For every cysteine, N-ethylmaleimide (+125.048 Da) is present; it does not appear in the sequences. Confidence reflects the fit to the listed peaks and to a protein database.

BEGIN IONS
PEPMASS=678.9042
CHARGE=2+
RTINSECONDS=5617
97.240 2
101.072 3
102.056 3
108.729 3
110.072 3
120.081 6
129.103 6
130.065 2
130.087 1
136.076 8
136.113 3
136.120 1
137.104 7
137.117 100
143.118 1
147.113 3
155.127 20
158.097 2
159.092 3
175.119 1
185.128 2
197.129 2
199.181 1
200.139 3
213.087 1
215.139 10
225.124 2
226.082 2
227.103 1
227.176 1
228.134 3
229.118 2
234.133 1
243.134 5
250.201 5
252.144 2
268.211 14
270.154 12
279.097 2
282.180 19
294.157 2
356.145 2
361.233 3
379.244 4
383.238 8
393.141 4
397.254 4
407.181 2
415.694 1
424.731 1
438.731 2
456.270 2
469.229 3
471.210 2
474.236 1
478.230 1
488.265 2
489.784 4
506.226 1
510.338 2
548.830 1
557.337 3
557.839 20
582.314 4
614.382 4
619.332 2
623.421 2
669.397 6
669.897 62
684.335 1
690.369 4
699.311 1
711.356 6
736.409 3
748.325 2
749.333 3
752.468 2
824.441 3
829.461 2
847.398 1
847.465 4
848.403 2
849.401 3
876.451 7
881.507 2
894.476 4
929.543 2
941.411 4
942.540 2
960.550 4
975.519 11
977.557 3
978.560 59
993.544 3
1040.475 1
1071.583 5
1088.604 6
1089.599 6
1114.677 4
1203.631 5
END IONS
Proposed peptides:
1) ELK(+8)PEELIEIK(+8) 99%
Theoretical neutral mass: 1355.7883 Da | Explained intensity: 63% | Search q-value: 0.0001 | Source protein: Pre-mRNA-processing factor 19 (Prp19, Q7KLW9) | Species: Drosophila melanogaster | Residues the ladder does not order: none
Fragment annotation:
102.06 a1
137.12 y1-18
155.13 y1
199.18 internal LI-28
215.14 a2
225.12 b2-18
227.10 internal PE
227.18 internal LI
243.13 b2
250.20 y2-18
268.21 y2
356.15 internal PEE
361.23 b3-18
379.24 b3
397.25 y3
469.23 internal PEEL
489.78 y8(2+)
510.34 y4
548.83 y9-18(2+)
557.84 y9(2+)
582.31 internal PEELI
614.38 y10(2+)
623.42 y5
669.90 precursor-18(2+)
711.36 internal PEELIE
752.47 y6
829.46 b7-18
847.47 b7
881.51 y7
942.54 b8-18
960.55 b8
978.56 y8
1071.58 b9-18
1089.60 b9
1114.68 y9

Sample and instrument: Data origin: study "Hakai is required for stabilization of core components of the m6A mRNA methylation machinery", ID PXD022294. The origin of the sample is Drosophila melanogaster. Conditions of this sample: strain: S2R+; material: cells; silac mix: Hakai knockdown (heavy) vs lacZ control knockdown (light), forward. enzyme=trypsin. Instrument and fragmentation method: Q Exactive Plus, HCD.